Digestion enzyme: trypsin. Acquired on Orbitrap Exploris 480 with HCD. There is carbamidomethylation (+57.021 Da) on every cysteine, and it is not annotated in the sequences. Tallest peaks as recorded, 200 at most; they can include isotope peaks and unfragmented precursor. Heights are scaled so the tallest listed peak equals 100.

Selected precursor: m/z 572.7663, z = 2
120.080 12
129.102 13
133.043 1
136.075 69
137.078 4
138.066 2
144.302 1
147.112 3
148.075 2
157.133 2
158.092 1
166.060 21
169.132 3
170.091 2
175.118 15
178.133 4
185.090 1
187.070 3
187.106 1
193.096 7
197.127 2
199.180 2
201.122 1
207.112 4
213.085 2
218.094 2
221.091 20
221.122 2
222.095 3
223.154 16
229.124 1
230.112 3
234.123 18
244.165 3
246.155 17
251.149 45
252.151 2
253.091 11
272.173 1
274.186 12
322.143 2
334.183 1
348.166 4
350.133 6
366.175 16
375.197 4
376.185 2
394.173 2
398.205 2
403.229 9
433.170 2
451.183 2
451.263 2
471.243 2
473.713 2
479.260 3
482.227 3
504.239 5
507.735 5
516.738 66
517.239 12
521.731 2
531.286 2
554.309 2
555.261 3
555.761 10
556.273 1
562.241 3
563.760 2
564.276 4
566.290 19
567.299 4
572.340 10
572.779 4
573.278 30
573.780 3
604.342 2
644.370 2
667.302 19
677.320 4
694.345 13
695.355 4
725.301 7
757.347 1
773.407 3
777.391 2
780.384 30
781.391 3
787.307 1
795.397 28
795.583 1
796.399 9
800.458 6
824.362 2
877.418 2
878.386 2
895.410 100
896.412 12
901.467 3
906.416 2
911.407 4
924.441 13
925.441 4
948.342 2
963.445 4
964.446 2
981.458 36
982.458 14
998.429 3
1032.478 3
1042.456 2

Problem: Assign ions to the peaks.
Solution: 175.118 is y_1 +R | 274.186 is y_2 +V | 403.229 is y_3 +E | 566.290 is y_4 +Y | 694.345 is y_5 +Q | 795.397 is y_6 +T | 398.205 is y_6^2 | 924.441 is y_7 +E | 981.458 is y_8 +G | 221.091 is b_2 +YG | 350.133 is b_3 +E | 451.183 is b_4 +T | 158.092 is y_1-NH3 | 677.320 is y_5-NH3 | 777.391 is y_6-H2O | 963.445 is y_8-H2O | 482.227 is y_8-H2O^2 | 433.170 is b_4-H2O | 193.096 is a_2 | 322.143 is a_3 | 563.760 is parent-H2O^2 | 136.075 is immonium Y | 137.078 is immonium Y isotope | 222.095 is b_2 isotope | 567.299 is y_4 isotope | 695.355 is y_5 isotope | 796.399 is y_6 isotope | 925.441 is y_7 isotope | 964.446 is y_8-H2O isotope | 982.458 is y_8 isotope

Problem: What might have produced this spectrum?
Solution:
* YGETQYEVR, confident

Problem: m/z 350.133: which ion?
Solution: m/z: 350.133 | Ion: b_3 | Description: the first 3 residues (YGE), charge 1+

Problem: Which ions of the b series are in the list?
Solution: b2, b3 and b4.

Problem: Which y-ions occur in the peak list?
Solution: y1, y2, y3, y4, y5, y6, y7 and y8.

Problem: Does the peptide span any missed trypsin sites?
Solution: Zero missed sites.